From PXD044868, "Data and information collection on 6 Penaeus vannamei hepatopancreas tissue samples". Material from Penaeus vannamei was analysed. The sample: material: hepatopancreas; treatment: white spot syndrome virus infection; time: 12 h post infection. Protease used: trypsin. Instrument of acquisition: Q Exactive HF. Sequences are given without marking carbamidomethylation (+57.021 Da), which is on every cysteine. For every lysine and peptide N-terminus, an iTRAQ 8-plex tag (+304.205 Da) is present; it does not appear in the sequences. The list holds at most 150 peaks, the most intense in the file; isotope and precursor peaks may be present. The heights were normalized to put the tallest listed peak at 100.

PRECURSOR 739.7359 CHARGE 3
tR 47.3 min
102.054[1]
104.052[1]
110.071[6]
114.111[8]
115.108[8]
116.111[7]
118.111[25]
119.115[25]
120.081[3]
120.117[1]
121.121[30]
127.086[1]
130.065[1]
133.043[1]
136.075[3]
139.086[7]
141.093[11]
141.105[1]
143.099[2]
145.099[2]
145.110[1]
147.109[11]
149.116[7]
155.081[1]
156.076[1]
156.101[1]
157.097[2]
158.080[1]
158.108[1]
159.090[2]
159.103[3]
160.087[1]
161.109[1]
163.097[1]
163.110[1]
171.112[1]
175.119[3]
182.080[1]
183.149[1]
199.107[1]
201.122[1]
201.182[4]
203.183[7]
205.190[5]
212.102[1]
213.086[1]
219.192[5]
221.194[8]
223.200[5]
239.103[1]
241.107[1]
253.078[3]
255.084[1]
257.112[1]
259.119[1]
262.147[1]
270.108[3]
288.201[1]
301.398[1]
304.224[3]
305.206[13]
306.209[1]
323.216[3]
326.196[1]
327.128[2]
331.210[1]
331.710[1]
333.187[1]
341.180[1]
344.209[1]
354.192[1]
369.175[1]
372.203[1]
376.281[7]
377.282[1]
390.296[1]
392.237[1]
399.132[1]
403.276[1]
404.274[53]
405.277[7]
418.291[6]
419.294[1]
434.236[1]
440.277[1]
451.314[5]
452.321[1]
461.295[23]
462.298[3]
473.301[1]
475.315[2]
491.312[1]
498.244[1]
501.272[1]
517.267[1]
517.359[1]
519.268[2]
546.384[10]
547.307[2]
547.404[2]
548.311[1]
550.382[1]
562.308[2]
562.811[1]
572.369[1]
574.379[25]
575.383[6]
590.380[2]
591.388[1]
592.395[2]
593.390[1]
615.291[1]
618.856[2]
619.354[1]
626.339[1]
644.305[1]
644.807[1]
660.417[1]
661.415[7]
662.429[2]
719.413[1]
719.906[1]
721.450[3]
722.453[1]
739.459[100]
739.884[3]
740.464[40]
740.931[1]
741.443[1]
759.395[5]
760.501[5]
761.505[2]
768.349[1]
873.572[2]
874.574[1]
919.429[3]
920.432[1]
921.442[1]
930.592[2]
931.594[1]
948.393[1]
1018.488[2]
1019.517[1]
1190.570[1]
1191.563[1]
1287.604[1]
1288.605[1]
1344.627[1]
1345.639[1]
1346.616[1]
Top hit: VSVAVLGPGDVCPDLTASR - very strong
Molecular formula: C88[13C]7H161N26[15N]O31S
Calculated monoisotopic mass: 2216.1778 Da
Precursor error: +3.6 ppm
Intensity explained: 36%
Residues the ladder does not order: G9-D10, P13-L15
Ions assigned: 114.111 reporter ion | 115.108 reporter ion | 116.111 reporter ion | 118.111 reporter ion | 119.115 reporter ion | 120.117 reporter ion | 121.121 reporter ion | 133.043 imm. C(cam) | 175.119 y1 | 212.102 GPG internal | 262.147 y2 | 270.108 PGD internal | 327.128 GPGD internal | 333.187 y3 | 369.175 PGDV internal | 376.281 a1 | 377.282 a1 iso1 | 404.274 b1 | 405.277 b1 iso1 | 434.236 y4 | 473.301 b2-H2O | 491.312 b2 | 572.369 b3-H2O | 590.380 b3 | 591.388 b3 iso1 | 644.305 y12^2 | 644.807 y12^2 iso1 | 661.415 b4 | 759.395 y7 | 760.501 b5 | 761.505 b5 iso1 | 873.572 b6 | 874.574 b6 iso1 | 919.429 y8 | 920.432 y8 iso1 | 921.442 y8 iso2 | 930.592 b7 | 931.594 b7 iso1 | 1018.488 y9 | 1190.570 y11 | 1191.563 y11 iso1 | 1287.604 y12 | 1288.605 y12 iso1 | 1344.627 y13 | 1345.639 y13 iso1